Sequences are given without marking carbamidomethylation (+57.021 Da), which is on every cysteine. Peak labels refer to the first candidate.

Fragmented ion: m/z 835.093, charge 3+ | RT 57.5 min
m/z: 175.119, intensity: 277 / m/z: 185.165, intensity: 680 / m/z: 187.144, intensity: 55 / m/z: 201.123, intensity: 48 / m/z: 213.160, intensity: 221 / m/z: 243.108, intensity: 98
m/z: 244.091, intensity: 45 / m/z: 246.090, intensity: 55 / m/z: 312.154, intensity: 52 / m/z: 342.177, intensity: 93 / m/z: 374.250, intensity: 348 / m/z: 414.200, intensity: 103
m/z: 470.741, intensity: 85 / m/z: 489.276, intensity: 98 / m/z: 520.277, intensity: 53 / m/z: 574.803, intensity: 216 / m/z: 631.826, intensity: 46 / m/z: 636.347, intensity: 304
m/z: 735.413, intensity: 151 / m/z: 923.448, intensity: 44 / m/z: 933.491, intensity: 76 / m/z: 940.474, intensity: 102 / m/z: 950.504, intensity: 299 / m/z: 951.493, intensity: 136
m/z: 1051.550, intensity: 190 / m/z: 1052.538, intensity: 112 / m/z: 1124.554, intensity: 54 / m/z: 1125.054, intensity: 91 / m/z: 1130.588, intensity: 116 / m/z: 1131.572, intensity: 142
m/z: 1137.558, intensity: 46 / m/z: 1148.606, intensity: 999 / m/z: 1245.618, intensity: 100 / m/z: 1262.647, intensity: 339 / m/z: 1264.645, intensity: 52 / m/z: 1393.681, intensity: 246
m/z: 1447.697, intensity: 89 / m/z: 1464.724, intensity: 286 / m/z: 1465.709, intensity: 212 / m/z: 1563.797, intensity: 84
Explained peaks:
- y1, 175.12
- y3, 374.25
- y4, 489.28
- y5, 636.35
- y6, 735.41
- y8, 950.50
- y9, 1051.55
- y10, 1148.61
- y10++, 574.80
- y11, 1262.65
- y11++, 631.83
- y12, 1393.68
- y13, 1464.72
- y14, 1563.80
- b2, 213.16
- b9, 940.47
- b9++, 470.74
- b10++, 520.28
- y8-NH3, 933.49
- y10-H2O, 1130.59
- y10-NH3, 1131.57
- y11-NH3, 1245.62
- y13-NH3, 1447.70
- y21-NH3++, 1137.56
- b9-NH3, 923.45
- a2, 185.17
- internal TV, 201.12
- internal NQ, 243.11
- internal GDA, 244.09
- internal MN, 246.09
- internal NQV, 342.18
- internal PTNT, 414.20
Assignment: LVGDAAK[Carbamyl]NQVAMNPTNTVFDAKR
Reliability: moderate
Alternatives: [Carbamyl]-LVGDAAKNQVAMNPTNTVFDAKR (very weak)
The fragments leave the site open.
From protein: Heat shock protein 70 (DPMN_076441, A0A9D3YM93)
Organism: Dreissena polymorpha

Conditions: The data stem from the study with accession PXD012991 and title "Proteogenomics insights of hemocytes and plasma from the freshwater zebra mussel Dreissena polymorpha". Source species: Dreissena polymorpha. Proteolysis: trypsin. The peptides were measured on Q Exactive.